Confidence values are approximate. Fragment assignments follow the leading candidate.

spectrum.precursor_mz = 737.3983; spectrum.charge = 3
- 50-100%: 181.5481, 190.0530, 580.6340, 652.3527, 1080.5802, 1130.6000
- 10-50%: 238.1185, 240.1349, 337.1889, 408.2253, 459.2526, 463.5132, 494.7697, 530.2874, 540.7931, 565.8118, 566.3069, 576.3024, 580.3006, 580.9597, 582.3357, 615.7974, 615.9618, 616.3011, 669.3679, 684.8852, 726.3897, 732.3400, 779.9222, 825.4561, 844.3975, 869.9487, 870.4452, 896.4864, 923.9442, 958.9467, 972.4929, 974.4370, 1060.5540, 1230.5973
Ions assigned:
y6: 582.3357
y7 +S: 669.3679
y8 +G: 726.3897
y9 +V: 825.4561
y10 +A: 896.4864
y12 +PS: 1080.5802
y12^2: 540.7931
y18^2: 779.9222
b6: 652.3527
b9^2 +PPA: 459.2526
b10^2 +A: 494.7697
b11^2 +A: 530.2874
b12 +A: 1130.6000
b12^2: 565.8118
internal-APA: 240.1349
internal-PPAA: 337.1889
internal-PPAAA: 408.2253
Peptide candidates:
1. (cam)-RAPAAQPPAAAAPSAVGSPAAAPR: 0.25
2. anything else: 0.75

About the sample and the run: The sample derives from Mus musculus. Immortalized mouse bone-marrow-derived macrophages were stimulated with hexa-acylated Kdo2-lipid A or tetra-acylated lipid IVa extracellularly, by transfection, or by Pam3CSK4 priming followed by transfection (non-canonical inflammasome stimulation), and profiled by label-free proteomics. These runs are a pilot comparing acyloxyacyl hydrolase (AOAH) knockout and wild-type macrophages under double stimulation with Kdo2-lipid A. Conditions of this sample: strain: immortalized bone-marrow-derived macrophages (iBMDM); material: cells; genotype: wild type; treatment: Pam3CSK4 priming then transfected Kdo2-lipid A (double stimulation); time: 6 h priming then 24 h transfection. Protease used: trypsin. Acquired on LTQ Orbitrap Elite with HCD.